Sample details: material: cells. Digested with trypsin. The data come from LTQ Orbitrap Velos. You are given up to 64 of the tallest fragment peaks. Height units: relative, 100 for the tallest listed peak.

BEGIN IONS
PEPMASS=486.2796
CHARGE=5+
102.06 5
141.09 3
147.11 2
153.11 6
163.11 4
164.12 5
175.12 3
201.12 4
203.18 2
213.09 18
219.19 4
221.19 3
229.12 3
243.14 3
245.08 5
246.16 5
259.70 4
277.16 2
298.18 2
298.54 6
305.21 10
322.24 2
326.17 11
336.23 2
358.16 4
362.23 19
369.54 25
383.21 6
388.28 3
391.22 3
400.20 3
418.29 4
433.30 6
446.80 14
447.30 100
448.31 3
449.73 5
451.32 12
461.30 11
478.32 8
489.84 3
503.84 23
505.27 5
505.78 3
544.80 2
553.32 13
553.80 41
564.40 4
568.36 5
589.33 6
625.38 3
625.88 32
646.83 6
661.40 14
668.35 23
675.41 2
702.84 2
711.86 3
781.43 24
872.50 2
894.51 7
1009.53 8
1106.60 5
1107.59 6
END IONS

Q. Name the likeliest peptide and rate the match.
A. [iTRAQ8plex]-GVK[iTRAQ8plex]IEDAPDIIDGLHAR (prob. 99%)

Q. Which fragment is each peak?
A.
- 447.30: b3 2+
- 553.80: y10 2+
- 625.88: b6 2+
- 369.54: y10 3+
- 781.43: y7
- 668.35: y6
- 503.84: b4 2+
- 362.23: b1
- 213.09: int(PD)
- 661.40: b7 2+
- 553.32: y5
- 461.30: b2
- 326.17: int(PDI)
- 1009.53: y9
- 894.51: y8
- 433.30: a2
- 589.33: y11 2+
- 1107.59: y10 isotope
- 383.21: y3
- 646.83: y12 2+
- 1106.60: y10
- 245.08: int(ED)
- 102.06: Imm-E
- 246.16: y2
- 505.27: y9 2+
- 568.36: b5 2+
- 201.12: int(DI-CO)
- 358.16: int(IED)
- 391.22: y7 2+
- 175.12: y1
- 229.12: int(DI)
- 702.84: y13-NH3 2+
- 544.80: y10-H2O 2+
- 277.16: y5 2+

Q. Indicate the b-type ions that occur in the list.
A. b1, b2, b3, b4, b5, b6 and b7.

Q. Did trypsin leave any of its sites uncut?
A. The peptide has 1, after K3.

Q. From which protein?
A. Ferredoxin--nitrite reductase, chloroplastic (PTTT1_LOCUS13892, A0A8J9SIH4), residues 63 to 79.